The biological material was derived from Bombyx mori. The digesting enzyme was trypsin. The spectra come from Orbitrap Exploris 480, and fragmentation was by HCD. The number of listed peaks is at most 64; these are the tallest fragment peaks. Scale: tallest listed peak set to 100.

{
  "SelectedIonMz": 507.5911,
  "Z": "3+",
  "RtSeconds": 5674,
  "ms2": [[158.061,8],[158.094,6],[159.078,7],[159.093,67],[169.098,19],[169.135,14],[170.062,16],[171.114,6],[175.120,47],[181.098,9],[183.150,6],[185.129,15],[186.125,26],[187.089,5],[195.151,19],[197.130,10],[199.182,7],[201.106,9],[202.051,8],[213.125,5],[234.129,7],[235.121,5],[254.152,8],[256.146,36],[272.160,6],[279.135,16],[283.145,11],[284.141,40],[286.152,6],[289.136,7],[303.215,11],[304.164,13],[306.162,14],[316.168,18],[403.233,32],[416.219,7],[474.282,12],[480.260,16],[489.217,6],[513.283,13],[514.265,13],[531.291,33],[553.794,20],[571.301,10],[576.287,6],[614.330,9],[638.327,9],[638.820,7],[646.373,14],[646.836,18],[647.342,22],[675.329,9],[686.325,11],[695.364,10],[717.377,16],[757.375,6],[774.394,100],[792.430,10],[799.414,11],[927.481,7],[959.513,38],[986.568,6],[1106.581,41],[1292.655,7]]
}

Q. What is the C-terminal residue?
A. Arginine, R.

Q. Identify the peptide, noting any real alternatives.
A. MPWFK[Carbamidomethyl]GWQVER
Certainty: 0.90

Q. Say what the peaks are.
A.
mz,ion
158.094,y1-NH3
159.093,immonium W
175.120,y1
201.106,a2
256.146,int PW-CO
284.141,int PW
286.152,y2-H2O
304.164,y2
403.233,y3
480.260,y7²⁺
513.283,y4-H2O
514.265,y4-NH3
531.291,y4
553.794,y8²⁺
638.327,y9-NH3²⁺
646.836,y9²⁺
647.342,y9²⁺ isotope
695.364,y10²⁺
717.377,y5
757.375,y6-NH3
774.394,y6
959.513,y7
1106.581,y8
1292.655,y9

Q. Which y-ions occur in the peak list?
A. y1, y2, y3, y4, y5, y6, y7, y8, y9 and y10.

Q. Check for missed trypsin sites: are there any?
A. No.